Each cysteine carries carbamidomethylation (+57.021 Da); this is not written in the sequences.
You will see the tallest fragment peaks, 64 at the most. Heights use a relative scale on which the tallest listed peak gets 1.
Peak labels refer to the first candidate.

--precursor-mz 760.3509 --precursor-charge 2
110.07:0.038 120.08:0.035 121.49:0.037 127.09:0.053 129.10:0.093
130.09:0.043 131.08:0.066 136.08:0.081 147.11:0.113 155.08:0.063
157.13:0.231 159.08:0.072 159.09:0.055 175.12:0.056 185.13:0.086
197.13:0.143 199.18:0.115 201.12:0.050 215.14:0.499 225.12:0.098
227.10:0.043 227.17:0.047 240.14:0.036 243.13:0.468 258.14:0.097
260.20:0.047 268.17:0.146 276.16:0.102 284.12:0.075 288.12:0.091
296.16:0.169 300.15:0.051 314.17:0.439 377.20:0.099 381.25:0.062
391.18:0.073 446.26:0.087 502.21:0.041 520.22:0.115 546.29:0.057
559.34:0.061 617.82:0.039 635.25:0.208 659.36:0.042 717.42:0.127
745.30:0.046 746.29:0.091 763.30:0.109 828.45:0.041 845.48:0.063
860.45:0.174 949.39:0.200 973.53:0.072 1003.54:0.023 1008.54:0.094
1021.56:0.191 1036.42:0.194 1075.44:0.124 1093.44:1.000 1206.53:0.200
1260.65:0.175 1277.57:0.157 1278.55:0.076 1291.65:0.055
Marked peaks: 147.11 -> y1 +K; 276.16 -> y2 +E; 391.18 -> y3 +D; 520.22 -> y4 +E; 635.25 -> y5 +D; 763.30 -> y6 +Q; 949.39 -> y7 +W; 1036.42 -> y8 +S; 1093.44 -> y9 +G; 1206.53 -> y10 +I; 1277.57 -> y11 +A; 243.13 -> b2 +EL; 314.17 -> b3 +A; 129.10 -> y1-H2O; 130.09 -> y1-NH3; 258.14 -> y2-H2O; 502.21 -> y4-H2O; 745.30 -> y6-H2O; 746.29 -> y6-NH3; 1075.44 -> y9-H2O; 225.12 -> b2-H2O; 296.16 -> b3-H2O; 215.14 -> a2; 157.13 -> internal LA-CO; 185.13 -> internal LA; 159.09 -> imm(W)
Best match: ELAIGSWQDEDEK - 0.99
Modifications: none | Theoretical neutral mass: 1518.6838 Da | Backbone bonds with an ion: 11 of 12 | Protein's organism: Drosophila melanogaster | Order not fixed by the main ion series: E1-L2

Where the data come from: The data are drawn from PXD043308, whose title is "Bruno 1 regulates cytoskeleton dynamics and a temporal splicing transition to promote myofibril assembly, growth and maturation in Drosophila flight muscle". The biological source of the sample is Drosophila melanogaster. Sample conditions: material: flight muscle. For digestion, trypsin was used. Instrument and fragmentation method: Q Exactive HF, HCD.